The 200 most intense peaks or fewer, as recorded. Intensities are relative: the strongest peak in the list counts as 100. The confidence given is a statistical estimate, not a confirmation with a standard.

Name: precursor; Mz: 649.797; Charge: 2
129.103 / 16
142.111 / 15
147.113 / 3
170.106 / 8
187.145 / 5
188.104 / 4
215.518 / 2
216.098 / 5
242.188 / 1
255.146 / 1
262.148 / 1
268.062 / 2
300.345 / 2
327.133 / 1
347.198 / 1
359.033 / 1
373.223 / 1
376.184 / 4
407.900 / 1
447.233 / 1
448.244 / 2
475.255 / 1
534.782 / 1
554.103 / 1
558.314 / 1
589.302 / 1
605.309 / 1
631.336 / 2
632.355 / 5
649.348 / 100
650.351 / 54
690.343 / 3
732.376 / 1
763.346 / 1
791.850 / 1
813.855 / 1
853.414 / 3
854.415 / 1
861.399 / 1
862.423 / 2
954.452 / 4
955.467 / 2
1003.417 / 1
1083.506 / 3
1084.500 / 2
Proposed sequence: NTETYTNVNDK (prob. 99%)
Mods: none
Molecular formula: C53H83N15O23
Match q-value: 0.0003
Source protein: Putative amino acid transporter AAT1 (AAT1, C6KTD0)
Organism: Plasmodium falciparum
Observed mass: 1297.579 Da
Order not shown by the fragments: N1-T2, N9-D10
Peak assignments:
147.113 → y1
376.184 → y3
475.255 → y4
589.302 → y5
690.343 → y6
853.414 → y7
954.452 → y8
1083.506 → y9
216.098 → b2
129.103 → y1-H2O
327.133 → b3-H2O
188.104 → a2
854.415 → y7 isotope
1084.500 → y9 isotope

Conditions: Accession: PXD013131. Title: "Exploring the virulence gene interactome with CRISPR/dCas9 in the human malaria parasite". Sample organism: Plasmodium falciparum 3D7. The proteins had been digested by trypsin. Instrument: Q Exactive HF-X (fragmentation by HCD).